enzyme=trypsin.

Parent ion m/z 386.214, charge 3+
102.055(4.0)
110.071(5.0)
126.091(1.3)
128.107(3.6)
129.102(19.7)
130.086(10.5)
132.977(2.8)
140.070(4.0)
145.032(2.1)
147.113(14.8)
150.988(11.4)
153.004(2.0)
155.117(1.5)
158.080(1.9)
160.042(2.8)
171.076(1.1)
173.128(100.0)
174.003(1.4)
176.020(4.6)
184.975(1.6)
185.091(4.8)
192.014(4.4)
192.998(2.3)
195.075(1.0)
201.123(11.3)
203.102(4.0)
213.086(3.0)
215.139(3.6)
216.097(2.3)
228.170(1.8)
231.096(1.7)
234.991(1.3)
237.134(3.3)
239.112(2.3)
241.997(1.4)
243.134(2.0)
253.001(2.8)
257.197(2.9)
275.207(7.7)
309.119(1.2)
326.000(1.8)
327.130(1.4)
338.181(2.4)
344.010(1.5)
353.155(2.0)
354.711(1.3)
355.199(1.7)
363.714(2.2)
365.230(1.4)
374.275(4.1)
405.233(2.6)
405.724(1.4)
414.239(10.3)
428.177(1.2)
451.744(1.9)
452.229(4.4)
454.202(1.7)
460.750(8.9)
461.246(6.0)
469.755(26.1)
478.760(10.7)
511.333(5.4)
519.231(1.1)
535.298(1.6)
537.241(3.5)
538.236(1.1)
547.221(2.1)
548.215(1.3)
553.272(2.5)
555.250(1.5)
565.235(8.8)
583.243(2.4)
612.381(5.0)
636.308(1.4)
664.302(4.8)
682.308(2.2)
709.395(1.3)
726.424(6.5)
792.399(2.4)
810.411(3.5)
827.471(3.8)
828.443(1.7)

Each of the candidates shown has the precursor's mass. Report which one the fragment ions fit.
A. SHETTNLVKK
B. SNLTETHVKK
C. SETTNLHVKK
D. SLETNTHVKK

D; SLETNTHVKK.

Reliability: very strong, 99%
Peak annotations:
102.06 → immonium E
110.07 → immonium H
129.10 → y1-H2O
130.09 → y1-NH3
147.11 → y1
173.13 → a2
201.12 → b2
203.10 → int ET-CO
213.09 → int ET-H2O
215.14 → int LE-CO
216.10 → int TN
228.17 → int VK
231.10 → int ET
237.13 → int HV
239.11 → int TH
243.13 → int LE
257.20 → y2-H2O
275.21 → y2
338.18 → int THV
353.16 → int NTH
354.71 → y6-H2O(2+)
355.20 → y6-NH3(2+)
363.71 → y6(2+)
365.23 → int HVK
374.28 → y3
405.23 → y7-H2O(2+)
405.72 → y7-NH3(2+)
414.24 → y7(2+)
452.23 → int NTHV
454.20 → int TNTH
469.76 → y8-H2O(2+)
478.76 → y8(2+)
511.33 → y4
535.30 → y9(2+)
612.38 → y5
709.40 → y6-NH3
726.42 → y6
827.47 → y7